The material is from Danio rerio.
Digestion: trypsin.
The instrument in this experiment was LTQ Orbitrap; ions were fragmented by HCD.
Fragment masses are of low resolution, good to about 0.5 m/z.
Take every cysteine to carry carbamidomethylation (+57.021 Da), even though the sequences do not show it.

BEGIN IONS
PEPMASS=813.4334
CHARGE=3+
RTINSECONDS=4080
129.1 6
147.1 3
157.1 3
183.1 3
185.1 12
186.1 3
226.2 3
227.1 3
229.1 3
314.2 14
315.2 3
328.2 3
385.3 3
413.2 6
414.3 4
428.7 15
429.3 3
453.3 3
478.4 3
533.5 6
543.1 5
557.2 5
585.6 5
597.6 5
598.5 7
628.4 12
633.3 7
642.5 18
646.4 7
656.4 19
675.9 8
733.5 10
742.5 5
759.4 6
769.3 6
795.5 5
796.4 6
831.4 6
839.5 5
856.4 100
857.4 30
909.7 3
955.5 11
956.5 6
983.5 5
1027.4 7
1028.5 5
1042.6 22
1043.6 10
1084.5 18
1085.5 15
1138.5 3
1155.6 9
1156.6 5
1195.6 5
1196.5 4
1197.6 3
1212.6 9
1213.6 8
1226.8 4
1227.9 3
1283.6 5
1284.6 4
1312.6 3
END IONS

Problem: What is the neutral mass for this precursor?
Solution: 2437.278 Da, from (m/z − 1.00728) × 3.

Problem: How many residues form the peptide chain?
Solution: 22 residues.

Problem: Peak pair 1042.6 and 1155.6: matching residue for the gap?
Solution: They sit 113.0 apart, and that matches leucine or isoleucine (L/I) (residue mass 113.1).

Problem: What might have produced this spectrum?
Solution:
1. KPTSEIPETTQALSVPINQQTR (0.99)

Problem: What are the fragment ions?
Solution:
157.1,y1-H2O
226.2,b2
428.7,y7++
478.4,y8++
628.4,a6 or y5-H2O
642.5,b12++
646.4,y5
656.4,b6
733.5,b14-H2O++
759.4,y6
831.4,b16-H2O++
839.5,y7-NH3
856.4,y7
857.4,y7 13C
955.5,y8 or a9
983.5,b9
1042.6,y9
1043.6,y9 13C
1084.5,b10
1085.5,b10 13C
1155.6,y10
1156.6,y10 13C
1195.6,b11-NH3
1196.5,b11-NH3 13C
1212.6,b11
1213.6,b11 13C
1226.8,y11
1227.9,y11 13C
1283.6,b12
1284.6,b12 13C

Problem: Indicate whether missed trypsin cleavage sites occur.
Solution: None present.